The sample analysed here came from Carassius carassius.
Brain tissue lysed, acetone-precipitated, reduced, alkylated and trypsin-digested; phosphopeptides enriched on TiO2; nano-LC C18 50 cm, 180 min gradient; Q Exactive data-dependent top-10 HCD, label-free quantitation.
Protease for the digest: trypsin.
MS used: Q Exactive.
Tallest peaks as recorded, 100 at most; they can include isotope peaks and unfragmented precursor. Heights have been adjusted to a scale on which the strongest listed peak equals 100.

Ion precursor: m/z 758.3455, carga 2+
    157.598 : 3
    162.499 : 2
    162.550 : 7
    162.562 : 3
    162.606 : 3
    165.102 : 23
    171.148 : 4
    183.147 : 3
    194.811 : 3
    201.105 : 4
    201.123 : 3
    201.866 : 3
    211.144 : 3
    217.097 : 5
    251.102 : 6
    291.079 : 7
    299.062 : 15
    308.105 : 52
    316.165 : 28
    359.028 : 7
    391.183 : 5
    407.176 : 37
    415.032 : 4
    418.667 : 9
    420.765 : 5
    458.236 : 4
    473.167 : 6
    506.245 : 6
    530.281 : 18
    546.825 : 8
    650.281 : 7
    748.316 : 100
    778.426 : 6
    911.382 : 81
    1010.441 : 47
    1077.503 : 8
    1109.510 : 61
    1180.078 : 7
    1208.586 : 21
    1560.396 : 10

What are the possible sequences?
FC[Carbamidomethyl]VVVYPMEDEK, 99%

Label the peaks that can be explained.
b2	308.105
y3	391.183
b3	407.176
PMED internal	473.167
b4	506.245
y6	748.316
y7	911.382
y8	1010.441
y9	1109.510
y10	1208.586

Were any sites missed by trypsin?
None present.

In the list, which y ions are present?
y3, y6, y7, y8, y9 and y10.

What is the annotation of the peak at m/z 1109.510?
The ion observed at m/z 1109.510 is y9. It represents the last 9 residues (VVYPMEDEK), charge 1+.

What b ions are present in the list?
b2, b3 and b4.